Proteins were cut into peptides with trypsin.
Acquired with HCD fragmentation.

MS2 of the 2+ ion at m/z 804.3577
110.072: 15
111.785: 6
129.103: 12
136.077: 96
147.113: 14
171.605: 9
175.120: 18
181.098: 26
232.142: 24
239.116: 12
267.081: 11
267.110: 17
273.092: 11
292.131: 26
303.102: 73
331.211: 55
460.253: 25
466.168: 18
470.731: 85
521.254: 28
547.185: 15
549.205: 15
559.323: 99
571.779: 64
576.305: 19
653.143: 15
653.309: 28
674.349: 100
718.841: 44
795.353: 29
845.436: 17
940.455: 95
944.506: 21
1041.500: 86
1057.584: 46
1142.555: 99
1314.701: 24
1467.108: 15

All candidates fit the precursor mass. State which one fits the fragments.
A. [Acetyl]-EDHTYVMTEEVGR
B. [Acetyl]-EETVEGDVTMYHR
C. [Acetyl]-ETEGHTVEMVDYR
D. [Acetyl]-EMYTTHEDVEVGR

Chosen: D ([Acetyl]-EMYTTHEDVEVGR). Matches among the b and y ions: 5 for A, 2 for B, 2 for C and 15 for D.

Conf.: 99%
Marked peaks: 110.072: imm. H; 136.077: imm. Y; 175.120: y1; 232.142: y2; 239.116: internal TH; 267.110: internal HE; 303.102: b2; 331.211: y3; 460.253: y4; 466.168: b3; 470.731: y8^2+; 521.254: y9^2+; 549.205: b4-H2O; 559.323: y5; 571.779: y10^2+; 653.309: y11^2+; 674.349: y6; 795.353: p-H2O^2+; 940.455: y8; 1041.500: y9; 1142.555: y10